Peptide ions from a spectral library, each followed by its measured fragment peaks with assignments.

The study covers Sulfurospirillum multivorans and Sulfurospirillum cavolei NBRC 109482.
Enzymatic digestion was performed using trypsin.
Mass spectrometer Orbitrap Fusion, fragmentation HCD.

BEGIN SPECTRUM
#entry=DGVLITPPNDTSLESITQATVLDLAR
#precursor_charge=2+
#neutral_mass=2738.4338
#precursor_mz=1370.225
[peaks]
(136.076,42)
(171.113,48)
(173.450,482)
(173.455,575)
(213.160,44) <int. VL>
(215.139,35) <int. IT>
(272.124,116) <b3>
(346.993,39)
(355.161,33)
(357.213,52) <a4>
(359.240,44) <y3>
(372.735,30)
(385.208,188) <b4>
(424.182,36) <int. PPND>
(441.235,33)
(446.586,28)
(468.245,57)
(470.297,75)
(474.268,36) <y4>
(486.256,47)
(488.292,29)
(499.295,33)
(525.232,36) <int. PPNDT>
(553.334,31)
(571.346,65) <a6>
(581.330,68) <b6-H2O>
(587.351,47) <y5>
(599.341,132) <b6>
(626.583,34)
(626.612,44)
(638.762,30)
(719.382,28)
(747.096,29)
(787.470,29) <y7>
(838.054,31)
(854.391,31)
(858.505,40) <y8>
(927.485,29)
(942.381,30)
(986.570,30) <y9>
(1023.031,31)
(1062.551,79) <y20-NH3++>
(1071.058,999) <y20++>
(1087.612,87) <y10>
(1109.541,36)
(1121.582,130) <y21++>
(1130.532,36)
(1181.597,28)
(1190.734,30)
(1198.593,30)
(1233.146,33)
(1284.125,33)
(1286.634,28)
(1287.729,54) <y12>
(1332.649,30)
(1361.200,29)
(1416.768,39) <y13>
(1529.852,34) <y14>
(1531.229,28)
(1565.524,28)
(1590.888,29)
(1727.703,32)
(1894.781,28)
(1897.945,29)
END SPECTRUM
Posterior probability: 0.99

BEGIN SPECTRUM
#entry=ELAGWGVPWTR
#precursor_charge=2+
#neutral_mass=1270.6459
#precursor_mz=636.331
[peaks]
(114.392,12)
(129.066,15) <int. AG>
(129.102,22)
(136.076,18)
(147.076,17)
(159.092,217) <imm(W)>
(173.450,22)
(173.455,19)
(175.119,65) <y1>
(185.128,12) <int. LA>
(187.087,24)
(197.128,83) <int. VP>
(215.139,459) <a2>
(216.113,35) <int. GW-CO>
(225.123,71) <b2-H2O>
(243.134,224) <b2>
(244.108,88) <int. GW>
(256.144,12) <int. PW-CO>
(268.165,43)
(270.144,13)
(276.166,33) <y2>
(284.139,31) <int. PW>
(287.150,12)
(296.160,115) <b3-H2O>
(298.155,12)
(301.129,34) <int. GWG>
(314.171,37) <b3>
(315.145,46) <int. AGW>
(325.187,13)
(353.182,58) <b4-H2O>
(356.197,19)
(371.192,30) <b4>
(372.166,50) <int. AGWG>
(372.204,16)
(384.192,40)
(400.198,13) <int. GWGV>
(442.724,16) <y7-NH3++>
(443.240,41)
(444.188,26)
(455.229,27)
(456.318,20)
(462.246,25) <y3>
(471.236,22) <y8-NH3++>
(511.267,57)
(512.251,16)
(529.277,52) <a5>
(539.262,66) <b5-H2O>
(542.273,100) <y4-NH3>
(557.272,21) <b5>
(559.299,999) <y4>
(586.299,16) <a6>
(596.283,122) <b6-H2O>
(614.294,26) <b6>
(658.368,111) <y5>
(685.367,14) <a7>
(695.351,13) <b7-H2O>
(713.362,18) <b7>
(715.389,975) <y6>
(728.431,40)
(763.319,12)
(841.515,20)
(901.469,232) <y7>
(958.490,476) <y8>
(1029.527,465) <y9>
END SPECTRUM
Posterior probability: 0.99

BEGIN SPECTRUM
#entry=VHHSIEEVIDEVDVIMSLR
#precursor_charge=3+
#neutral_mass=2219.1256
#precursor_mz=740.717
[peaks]
(110.071,125) <imm(H)>
(120.081,402)
(129.102,212)
(130.086,83)
(136.076,252)
(147.113,149)
(155.082,95)
(173.453,954)
(175.119,171) <y1>
(201.123,637) <int. SI>
(229.118,677)
(245.077,210) <int. DE>
(254.150,210)
(299.062,173)
(300.155,690)
(328.150,150)
(358.161,130) <int. EEV>
(359.029,88)
(373.224,86)
(374.194,86) <b3>
(375.235,240) <y3>
(399.223,104)
(401.218,155)
(411.187,183)
(416.701,270) <b7++>
(429.198,88)
(452.237,91)
(457.229,88) <b8-H2O++>
(459.173,97) <int. DEVD>
(466.235,450) <b8++>
(472.293,95)
(500.288,159)
(506.276,427) <y4>
(522.777,147) <b9++>
(574.252,90)
(580.291,321) <b10++>
(603.346,141)
(619.360,577) <y5>
(644.812,276) <b11++>
(647.356,105)
(672.405,96)
(694.347,103) <b12++>
(703.355,117) <b6>
(716.430,104)
(718.429,334) <y6>
(751.861,185) <b13++>
(803.466,152)
(832.395,516) <b7>
(833.456,999) <y7>
(890.494,441)
(903.467,100) <a8>
(931.463,628) <b8>
(932.524,258) <y8>
(1044.548,225) <b9>
(1053.559,278)
(1061.570,165) <y9>
(1073.578,210)
(1074.582,270)
(1154.606,127)
(1159.576,154) <b10>
(1176.593,482) <y10>
(1288.619,90) <b11>
(1289.694,97)
(1320.717,115)
END SPECTRUM
Posterior probability: 0.99

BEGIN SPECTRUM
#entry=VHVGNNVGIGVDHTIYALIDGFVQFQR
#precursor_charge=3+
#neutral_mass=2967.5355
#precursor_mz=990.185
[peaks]
(110.071,179) <imm(H)>
(116.070,90)
(120.081,272) <imm(F)>
(129.102,154)
(136.076,202) <imm(Y)>
(147.113,126)
(166.061,201)
(173.449,215)
(173.454,999)
(175.119,121) <y1>
(183.149,77)
(185.165,81)
(209.139,124) <a2>
(220.108,190)
(237.134,844) <b2>
(260.106,140)
(336.203,444) <b3>
(395.266,80)
(458.724,71)
(554.258,81)
(578.304,83) <y4>
(649.835,71) <b13++>
(667.342,77)
(677.375,75) <y5>
(678.346,150)
(691.351,92) <b14-H2O++>
(700.357,277) <b14++>
(720.379,133) <b7>
(747.894,79) <b15-H2O++>
(756.901,152) <b15++>
(818.371,70)
(824.434,134) <y6>
(838.431,323) <b16++>
(865.441,82) <b17-NH3++>
(871.902,102)
(873.951,451) <b17++>
(881.464,471) <y7>
(930.492,147) <b18++>
(930.994,230) <b18++ iso1>
(957.493,99)
(984.516,115) <prec-NH3+++>
(993.535,78)
(994.541,119)
(996.489,470) <y8>
(1044.546,74) <b20++>
(1088.020,75)
(1109.576,357) <y9>
(1116.531,172)
(1125.090,87) <y20++>
(1125.589,167) <y20++ iso1>
(1173.070,71)
(1208.587,135)
(1222.657,287) <y10>
(1237.698,121)
(1265.140,81)
(1293.697,230) <y11>
(1309.169,84)
(1317.178,145) <y24++>
(1317.678,312) <y24++ iso1>
(1358.203,102) <y25-NH3++>
(1366.713,279) <y25++>
(1456.759,304) <y12>
(1569.841,69) <y13>
(1570.847,77) <y13 iso1>
END SPECTRUM
Posterior probability: 0.99

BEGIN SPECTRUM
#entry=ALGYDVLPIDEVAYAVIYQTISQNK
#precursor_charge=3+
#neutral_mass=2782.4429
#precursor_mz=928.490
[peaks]
(120.081,86)
(129.102,147) <y1-H2O>
(130.086,79) <y1-NH3>
(136.076,999) <imm(Y)>
(147.113,141) <y1>
(157.133,181) <a2>
(173.452,514)
(173.456,88)
(185.128,134) <b2>
(207.113,82) <int. AY-CO>
(216.098,77) <int. SQ>
(235.108,121) <int. AY>
(242.150,128) <b3>
(261.155,278) <y2>
(292.129,129) <int. YQ>
(326.171,116) <int. PID>
(336.118,80) <int. GYD>
(371.204,95) <y3-H2O>
(372.188,149) <y3-NH3>
(375.166,119)
(377.218,150) <a4>
(389.215,149) <y3>
(405.213,155) <b4>
(449.204,91) <int. LGYD>
(455.214,256) <int. PIDE>
(474.234,83)
(476.246,782) <y4>
(488.250,75)
(502.229,109) <b5-H2O>
(520.240,112) <b5>
(554.282,189) <int. PIDEV>
(568.299,107)
(589.331,241) <y5>
(601.299,85) <b6-H2O>
(619.309,371) <b6>
(625.319,230) <int. PIDEVA>
(631.770,83)
(643.338,211)
(678.856,198)
(690.378,445) <y6>
(704.398,118) <a7>
(714.381,73) <y12++>
(732.393,475) <b7>
(760.387,138)
(788.382,152)
(795.906,164)
(801.410,158) <y7-NH3>
(809.404,132)
(818.437,349) <y7>
(859.420,308)
(922.488,95) <prec-H2O+++>
(958.491,174)
(964.477,75) <y8-NH3>
(981.500,915) <y8>
(1071.571,118)
(1094.584,641) <y9>
(1186.600,245) <b11>
(1193.654,353) <y10>
(1213.713,70)
(1264.690,228) <y11>
(1285.668,113) <b12>
(1356.705,308) <b13>
(1427.749,127) <y12>
(1498.793,99) <y13>
END SPECTRUM
Posterior probability: 0.99

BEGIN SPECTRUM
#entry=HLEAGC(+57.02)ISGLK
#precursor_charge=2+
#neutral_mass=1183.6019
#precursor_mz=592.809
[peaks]
(110.071,107) <imm(H)>
(129.102,183) <y1-H2O>
(130.086,122) <y1-NH3>
(138.066,82)
(147.113,228) <y1>
(158.093,63)
(169.134,57)
(175.119,298)
(178.134,83)
(197.104,183)
(214.130,115)
(223.156,843) <a2>
(232.141,141)
(237.124,154)
(245.125,145)
(251.150,849) <b2>
(260.197,59) <y2>
(262.151,71)
(317.219,103) <y3>
(329.157,245)
(358.209,59)
(362.183,195) <b3-H2O>
(375.236,63)
(380.193,73) <b3>
(404.251,165) <y4>
(440.189,63)
(451.231,51) <b4>
(545.342,97)
(576.811,228)
(579.325,53)
(584.807,144)
(585.326,292)
(586.319,60)
(632.374,388)
(669.287,73)
(700.340,92)
(731.443,165)
(735.392,88)
(736.390,92)
(785.428,68)
(805.426,70) <y8>
(806.429,154)
(807.429,234)
(813.423,256)
(858.397,61)
(859.502,233)
(898.513,63)
(917.461,59)
(918.462,133)
(922.395,67)
(926.427,62)
(926.507,165)
(927.426,147)
(934.469,81) <y9>
(935.471,443)
(936.472,999)
(956.517,61)
(974.528,270)
(985.546,69)
(1013.541,147)
(1031.550,101)
(1040.509,84)
(1048.556,128)
(1049.556,600)
END SPECTRUM
Posterior probability: 0.99